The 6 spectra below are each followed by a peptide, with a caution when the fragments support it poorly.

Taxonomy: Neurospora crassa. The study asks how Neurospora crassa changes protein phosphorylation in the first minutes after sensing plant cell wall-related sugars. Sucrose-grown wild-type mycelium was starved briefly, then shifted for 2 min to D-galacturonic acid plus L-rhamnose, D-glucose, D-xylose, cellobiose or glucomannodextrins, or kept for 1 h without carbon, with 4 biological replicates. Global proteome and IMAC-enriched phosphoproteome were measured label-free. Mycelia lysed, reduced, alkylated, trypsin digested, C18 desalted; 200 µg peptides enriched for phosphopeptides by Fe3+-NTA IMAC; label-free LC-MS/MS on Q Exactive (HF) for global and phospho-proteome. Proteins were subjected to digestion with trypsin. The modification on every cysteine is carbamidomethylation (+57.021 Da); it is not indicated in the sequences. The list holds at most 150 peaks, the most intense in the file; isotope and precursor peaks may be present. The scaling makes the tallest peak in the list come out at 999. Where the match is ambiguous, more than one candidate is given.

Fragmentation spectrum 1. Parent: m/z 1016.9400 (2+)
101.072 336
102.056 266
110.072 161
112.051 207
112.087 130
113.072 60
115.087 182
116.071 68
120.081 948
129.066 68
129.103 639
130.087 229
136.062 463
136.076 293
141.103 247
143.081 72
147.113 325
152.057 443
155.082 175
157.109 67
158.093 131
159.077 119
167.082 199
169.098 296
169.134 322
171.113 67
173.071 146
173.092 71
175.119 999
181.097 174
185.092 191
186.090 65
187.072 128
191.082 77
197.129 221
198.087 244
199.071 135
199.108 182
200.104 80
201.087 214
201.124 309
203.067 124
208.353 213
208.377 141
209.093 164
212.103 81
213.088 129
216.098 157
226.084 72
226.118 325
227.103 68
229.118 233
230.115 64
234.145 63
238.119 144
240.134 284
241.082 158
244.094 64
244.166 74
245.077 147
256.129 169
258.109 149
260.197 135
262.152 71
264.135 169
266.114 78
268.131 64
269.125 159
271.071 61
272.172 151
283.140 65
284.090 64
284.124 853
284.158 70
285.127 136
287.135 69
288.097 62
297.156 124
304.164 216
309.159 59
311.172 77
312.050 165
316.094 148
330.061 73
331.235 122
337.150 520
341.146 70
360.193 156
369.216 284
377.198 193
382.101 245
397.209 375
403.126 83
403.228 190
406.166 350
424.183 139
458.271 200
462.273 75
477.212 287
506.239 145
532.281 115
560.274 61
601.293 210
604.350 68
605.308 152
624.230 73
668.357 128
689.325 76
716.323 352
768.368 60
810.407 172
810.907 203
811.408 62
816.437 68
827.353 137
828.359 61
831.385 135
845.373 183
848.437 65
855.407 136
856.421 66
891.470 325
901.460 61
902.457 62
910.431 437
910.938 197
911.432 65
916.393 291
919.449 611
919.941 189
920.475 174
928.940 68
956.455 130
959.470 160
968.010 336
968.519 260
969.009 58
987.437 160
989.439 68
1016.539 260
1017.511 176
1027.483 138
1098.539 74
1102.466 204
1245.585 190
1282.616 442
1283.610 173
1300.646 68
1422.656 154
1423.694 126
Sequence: EPQSAGT[+79.9663]PSAATSYVEAMR
P(correct): 75%
Not ruled out: EPQS[+79.9663]AGTPSAATSYVEAMR (25%)
Too few site-determining ions to place the modification firmly.
Protein's organism: Neurospora crassa
Matched peaks (first sequence): 101.072 [Imm-Q]; 102.056 [a1]; 112.087 [Imm-R-17]; 136.076 [Imm-Y]; 157.109 [y1-18]; 158.093 [y1-17]; 175.119 [y1]; 199.108 [a2]; 209.093 [b2-18]; 227.103 [b2]; 337.150 [b3-18]; 377.198 [y3]; 424.183 [b4-18]; 506.239 [y4]; 605.308 [y5]; 768.368 [y6]; 855.407 [y7]; 956.455 [y8]; 1027.483 [y9]; 1098.539 [y10]; 1282.616 [y12]; 1283.610 [y12 M+1]; 1422.656 [y14-98]

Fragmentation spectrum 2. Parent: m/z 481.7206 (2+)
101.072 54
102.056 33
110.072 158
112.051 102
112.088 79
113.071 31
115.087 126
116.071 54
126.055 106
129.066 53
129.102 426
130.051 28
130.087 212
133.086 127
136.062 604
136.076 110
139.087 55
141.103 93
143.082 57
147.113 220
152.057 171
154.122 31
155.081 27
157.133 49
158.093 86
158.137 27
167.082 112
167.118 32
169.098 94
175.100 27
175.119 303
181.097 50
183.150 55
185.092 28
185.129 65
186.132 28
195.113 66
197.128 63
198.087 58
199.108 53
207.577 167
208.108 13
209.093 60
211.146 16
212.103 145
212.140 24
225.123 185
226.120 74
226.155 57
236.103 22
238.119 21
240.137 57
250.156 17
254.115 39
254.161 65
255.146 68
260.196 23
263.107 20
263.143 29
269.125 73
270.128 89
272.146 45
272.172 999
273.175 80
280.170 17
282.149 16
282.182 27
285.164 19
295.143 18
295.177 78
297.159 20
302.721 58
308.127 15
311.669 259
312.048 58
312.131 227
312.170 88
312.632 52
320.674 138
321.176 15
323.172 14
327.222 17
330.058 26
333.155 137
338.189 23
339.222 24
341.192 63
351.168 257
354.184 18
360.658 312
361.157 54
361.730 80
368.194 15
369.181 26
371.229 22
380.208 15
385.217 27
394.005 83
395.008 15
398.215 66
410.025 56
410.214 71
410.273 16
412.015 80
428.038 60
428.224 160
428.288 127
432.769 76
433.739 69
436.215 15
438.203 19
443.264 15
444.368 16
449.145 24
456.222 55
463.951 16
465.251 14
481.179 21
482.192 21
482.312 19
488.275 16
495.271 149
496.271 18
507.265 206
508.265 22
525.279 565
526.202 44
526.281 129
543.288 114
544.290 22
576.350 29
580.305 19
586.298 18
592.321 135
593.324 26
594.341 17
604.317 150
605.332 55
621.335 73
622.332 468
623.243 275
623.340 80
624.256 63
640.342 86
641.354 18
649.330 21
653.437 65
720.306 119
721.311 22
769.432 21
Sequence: [+42.0106]-SLPPSS[+79.9663]PR
P(correct): 95%
Not ruled out: [+42.0106]-SLPPS[+79.9663]SPR (5%)
Too few site-determining ions to place the modification firmly.
PTMs: acetylation on the N-terminus and phosphorylation on S6 | Chemical formula: C38H64N11O16P | Matched intensity: 36% | Backbone bonds with an ion: 6 of 7 | Protein's organism: Neurospora crassa
Matched peaks (first sequence): 102.056 [a1]; 112.088 [Imm-R-17]; 130.051 [b1]; 158.093 [y1-17]; 175.119 [y1]; 225.123 [b2-18]; 254.161 [y2-18]; 255.146 [y2-17]; 263.143 [y5-98^2+]; 272.172 [y2]; 273.175 [y2 M+1]; 311.669 [y6-98^2+]; 312.131 [y5^2+]; 312.170 [y6-98^2+ M+1]; 312.632 [y5^2+ M+1]; 341.192 [y3-98]; 360.658 [y6^2+]; 361.157 [y6^2+ M+1]; 428.224 [y4-98]; 449.145 [internal-PPSS[+79.9663]]; 525.279 [y5-98]; 526.202 [y4]; 526.281 [y5-98 M+1]; 622.332 [y6-98]; 623.340 [y6-98 M+1]; 720.306 [y6]; 721.311 [y6 M+1]

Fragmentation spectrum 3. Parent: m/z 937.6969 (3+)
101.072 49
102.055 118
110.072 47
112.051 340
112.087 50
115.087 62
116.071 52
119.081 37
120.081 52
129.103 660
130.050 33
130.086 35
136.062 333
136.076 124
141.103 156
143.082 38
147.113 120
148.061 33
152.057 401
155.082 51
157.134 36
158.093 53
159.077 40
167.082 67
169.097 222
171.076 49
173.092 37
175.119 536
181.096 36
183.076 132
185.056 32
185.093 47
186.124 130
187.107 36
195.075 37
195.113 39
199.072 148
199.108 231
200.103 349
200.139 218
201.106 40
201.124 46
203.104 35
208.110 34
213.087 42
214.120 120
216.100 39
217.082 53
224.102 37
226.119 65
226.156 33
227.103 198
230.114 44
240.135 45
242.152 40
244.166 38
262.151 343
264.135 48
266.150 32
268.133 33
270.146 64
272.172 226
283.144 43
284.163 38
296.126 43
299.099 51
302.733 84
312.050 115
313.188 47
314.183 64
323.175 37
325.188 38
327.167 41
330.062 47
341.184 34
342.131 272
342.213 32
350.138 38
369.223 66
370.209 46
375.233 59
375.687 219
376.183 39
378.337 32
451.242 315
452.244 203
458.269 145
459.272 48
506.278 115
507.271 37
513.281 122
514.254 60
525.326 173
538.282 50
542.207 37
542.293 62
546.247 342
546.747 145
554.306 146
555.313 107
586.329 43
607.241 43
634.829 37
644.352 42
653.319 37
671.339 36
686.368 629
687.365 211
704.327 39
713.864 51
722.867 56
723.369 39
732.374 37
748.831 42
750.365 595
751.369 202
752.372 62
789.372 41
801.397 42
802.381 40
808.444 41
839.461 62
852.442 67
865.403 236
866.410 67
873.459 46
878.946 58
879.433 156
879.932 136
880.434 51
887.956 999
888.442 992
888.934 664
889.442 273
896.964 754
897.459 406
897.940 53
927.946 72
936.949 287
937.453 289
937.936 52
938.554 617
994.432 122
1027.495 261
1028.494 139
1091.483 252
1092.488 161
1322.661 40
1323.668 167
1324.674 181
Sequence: AKNVEEDNES[+79.9663]DLS[+79.9663]EPEDPM[+15.9949]MLSR
P(correct): 90%
Not ruled out: AKNVEEDNES[+79.9663]DLS[+79.9663]EPEDPMM[+15.9949]LSR (5%)
Too few site-determining ions to place the modification firmly.
PTMs: phosphorylation on S10, phosphorylation on S13 and oxidation on M19 | Chemical formula: C106H173N29O52P2S2 | Matched intensity: 26% | Backbone bonds with an ion: 12 of 22 | Protein's organism: Neurospora crassa
Matched peaks (first sequence): 102.055 [Imm-E]; 112.087 [Imm-R-17]; 158.093 [y1-17]; 175.119 [y1]; 200.139 [b2]; 262.151 [y2]; 314.183 [b3]; 327.167 [b6-18^2+]; 342.131 [internal-PED]; 342.213 [internal-KNV]; 375.233 [y3]; 375.687 [y6^2+]; 506.278 [y4]; 542.293 [b5]; 546.247 [y9^2+]; 546.747 [y9^2+ M+1]; 653.319 [y5]; 671.339 [b6]; 686.368 [y6-64]; 687.365 [y6-64 M+1]; 750.365 [y6]; 751.369 [y6 M+1]; 752.372 [y6 M+2]; 801.397 [y7-64]; 994.432 [y8]; 1027.495 [y9-64]; 1028.494 [y9-64 M+1]; 1091.483 [y9]; 1092.488 [y9 M+1]

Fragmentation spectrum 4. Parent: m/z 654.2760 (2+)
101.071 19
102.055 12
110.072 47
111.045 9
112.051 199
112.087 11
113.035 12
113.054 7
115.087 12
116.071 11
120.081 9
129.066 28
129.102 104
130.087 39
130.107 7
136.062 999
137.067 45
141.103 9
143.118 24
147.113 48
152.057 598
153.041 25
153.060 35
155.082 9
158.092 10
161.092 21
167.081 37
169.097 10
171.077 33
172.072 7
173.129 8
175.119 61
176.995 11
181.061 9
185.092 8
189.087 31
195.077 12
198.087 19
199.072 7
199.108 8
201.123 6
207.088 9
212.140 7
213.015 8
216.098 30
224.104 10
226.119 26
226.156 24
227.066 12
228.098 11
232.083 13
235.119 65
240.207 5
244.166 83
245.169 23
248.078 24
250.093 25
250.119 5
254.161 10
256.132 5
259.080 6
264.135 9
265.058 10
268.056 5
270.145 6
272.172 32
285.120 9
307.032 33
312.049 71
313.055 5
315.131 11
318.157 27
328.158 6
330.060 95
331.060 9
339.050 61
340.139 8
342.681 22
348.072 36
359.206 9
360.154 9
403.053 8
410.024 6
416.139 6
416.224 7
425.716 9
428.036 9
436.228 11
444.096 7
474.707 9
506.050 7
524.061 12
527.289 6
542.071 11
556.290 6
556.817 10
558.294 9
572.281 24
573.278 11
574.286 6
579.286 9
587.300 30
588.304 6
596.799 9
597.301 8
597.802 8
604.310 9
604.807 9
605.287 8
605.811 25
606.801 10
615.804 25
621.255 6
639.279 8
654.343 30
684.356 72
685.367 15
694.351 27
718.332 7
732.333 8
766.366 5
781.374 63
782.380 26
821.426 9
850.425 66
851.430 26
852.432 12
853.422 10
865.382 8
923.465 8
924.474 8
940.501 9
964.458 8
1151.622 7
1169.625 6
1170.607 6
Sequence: TSGNPS[+79.9663]PPMSPR
P(correct): 85%
Not ruled out: none close
PTMs: phosphorylation on S6 | Chemical formula: C50H83N16O21PS | Matched intensity: 12% | Backbone bonds with an ion: 7 of 11 | Protein's organism: Neurospora crassa
Matched peaks: 112.087 [Imm-R-17]; 158.092 [y1-17]; 161.092 [a2]; 171.077 [b2-18]; 175.119 [y1]; 189.087 [b2]; 228.098 [b3-18]; 254.161 [y2-18]; 272.172 [y2]; 342.681 [y6^2+]; 359.206 [y3]; 360.154 [b4]; 425.716 [y8-98^2+]; 474.707 [y8^2+]; 587.300 [y5]; 588.304 [y5 M+1]; 605.287 [prec-98^2+]; 684.356 [y6]; 850.425 [y8-98]; 851.430 [y8-98 M+1]; 852.432 [y8-98 M+2]; 964.458 [y9-98]

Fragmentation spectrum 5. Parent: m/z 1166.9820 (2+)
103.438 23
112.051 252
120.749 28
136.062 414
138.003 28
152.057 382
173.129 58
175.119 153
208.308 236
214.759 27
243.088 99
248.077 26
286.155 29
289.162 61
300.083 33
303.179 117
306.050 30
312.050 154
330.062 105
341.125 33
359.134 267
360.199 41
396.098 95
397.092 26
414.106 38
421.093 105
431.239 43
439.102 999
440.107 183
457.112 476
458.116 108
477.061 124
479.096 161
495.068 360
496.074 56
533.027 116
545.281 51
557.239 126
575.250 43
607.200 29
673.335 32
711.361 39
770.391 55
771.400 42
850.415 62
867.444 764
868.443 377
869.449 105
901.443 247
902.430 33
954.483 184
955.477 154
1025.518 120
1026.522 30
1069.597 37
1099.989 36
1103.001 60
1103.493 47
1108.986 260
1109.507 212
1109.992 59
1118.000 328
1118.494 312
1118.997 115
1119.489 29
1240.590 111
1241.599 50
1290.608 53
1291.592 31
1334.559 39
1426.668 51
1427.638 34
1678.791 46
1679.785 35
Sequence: ERSSDETAS[+79.9663]PYEPSPTSEQR
P(correct): 55%
Not ruled out: ERSSDET[+79.9663]ASPYEPSPTSEQR (15%); ERS[+79.9663]SDETASPYEPSPTSEQR (10%); ERSS[+79.9663]DETASPYEPSPTSEQR (10%)
Too few site-determining ions to place the modification firmly.
Protein's organism: Neurospora crassa
Matched peaks (first sequence): 175.119 [y1]; 286.155 [b2]; 303.179 [y2]; 557.239 [b5-18]; 575.250 [b5]; 901.443 [y8]; 1118.000 [prec-98^2+]; 1118.494 [prec-98^2+ M+1]; 1118.997 [prec-98^2+ M+2]; 1119.489 [prec-98^2+ M+3]; 1290.608 [y11]; 1334.559 [b12-98]

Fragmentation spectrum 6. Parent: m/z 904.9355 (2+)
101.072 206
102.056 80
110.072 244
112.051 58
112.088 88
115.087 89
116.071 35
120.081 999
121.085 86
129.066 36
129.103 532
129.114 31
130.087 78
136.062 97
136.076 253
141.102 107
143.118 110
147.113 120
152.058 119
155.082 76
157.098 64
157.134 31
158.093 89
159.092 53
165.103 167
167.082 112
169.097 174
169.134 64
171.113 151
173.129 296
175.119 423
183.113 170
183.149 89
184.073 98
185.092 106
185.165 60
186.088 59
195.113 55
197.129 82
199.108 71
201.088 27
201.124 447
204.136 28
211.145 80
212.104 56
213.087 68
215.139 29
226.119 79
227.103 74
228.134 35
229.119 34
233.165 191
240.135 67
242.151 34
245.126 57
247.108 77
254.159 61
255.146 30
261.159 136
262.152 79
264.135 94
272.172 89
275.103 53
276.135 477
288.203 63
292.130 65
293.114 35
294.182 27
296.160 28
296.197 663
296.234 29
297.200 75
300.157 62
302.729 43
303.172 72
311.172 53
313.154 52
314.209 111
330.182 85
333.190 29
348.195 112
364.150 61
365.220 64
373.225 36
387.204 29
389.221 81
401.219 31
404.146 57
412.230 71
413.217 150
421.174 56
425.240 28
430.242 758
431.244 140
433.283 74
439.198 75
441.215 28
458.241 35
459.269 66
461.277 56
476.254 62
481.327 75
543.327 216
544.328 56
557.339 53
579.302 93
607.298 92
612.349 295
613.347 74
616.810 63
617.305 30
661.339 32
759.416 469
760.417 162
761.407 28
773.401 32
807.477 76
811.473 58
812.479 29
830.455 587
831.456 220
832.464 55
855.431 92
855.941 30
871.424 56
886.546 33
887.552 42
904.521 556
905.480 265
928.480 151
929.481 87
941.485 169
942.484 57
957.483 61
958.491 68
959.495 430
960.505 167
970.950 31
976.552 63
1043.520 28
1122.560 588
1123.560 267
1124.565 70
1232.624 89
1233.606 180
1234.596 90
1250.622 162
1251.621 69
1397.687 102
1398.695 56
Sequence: ISLFQYEAFS[+79.9663]LPASR
P(correct): 99%
Not ruled out: none close
PTMs: phosphorylation on S10 | Chemical formula: C81H122N19O26P | Matched intensity: 62% | Backbone bonds with an ion: 8 of 14 | Protein's organism: Neurospora crassa
Matched peaks: 101.072 [Imm-Q]; 102.056 [Imm-E]; 112.088 [Imm-R-17]; 120.081 [Imm-F]; 121.085 [Imm-F M+1]; 129.114 [Imm-R]; 136.076 [Imm-Y]; 141.102 [internal-PA-28]; 158.093 [y1-17]; 169.097 [internal-PA]; 173.129 [a2]; 175.119 [y1]; 183.113 [b2-18]; 183.149 [internal-LP-28]; 201.088 [internal-EA]; 201.124 [b2]; 211.145 [internal-LP]; 233.165 [internal-LF-28]; 245.126 [y2-17]; 261.159 [internal-LF]; 262.152 [y2]; 264.135 [internal-QY-28]; 275.103 [internal-YE-18]; 276.135 [internal-FQ]; 292.130 [internal-QY]; 293.114 [internal-YE]; 296.197 [b3-18]; 297.200 [b3-18 M+1]; 314.209 [b3]; 330.182 [internal-SLF-18]; 333.190 [y3]; 348.195 [internal-SLF]; 364.150 [internal-YEA]; 389.221 [internal-LFQ]; 412.230 [y4-18]; 413.217 [y4-17]; 421.174 [internal-QYE]; 430.242 [y4]; 431.244 [y4 M+1]; 433.283 [a4]; 439.198 [internal-FQY]; 461.277 [b4]; 476.254 [internal-SLFQ]; 543.327 [y5]; 544.328 [y5 M+1]; 612.349 [y6-98]; 613.347 [y6-98 M+1]; 759.416 [y7-98]; 760.417 [y7-98 M+1]; 830.455 [y8-98]; 831.456 [y8-98 M+1]; 832.464 [y8-98 M+2]; 959.495 [y9-98]; 960.505 [y9-98 M+1]; 1122.560 [y10-98]; 1123.560 [y10-98 M+1]; 1124.565 [y10-98 M+2]; 1250.622 [y11-98]; 1251.621 [y11-98 M+1]; 1397.687 [y12-98]; 1398.695 [y12-98 M+1]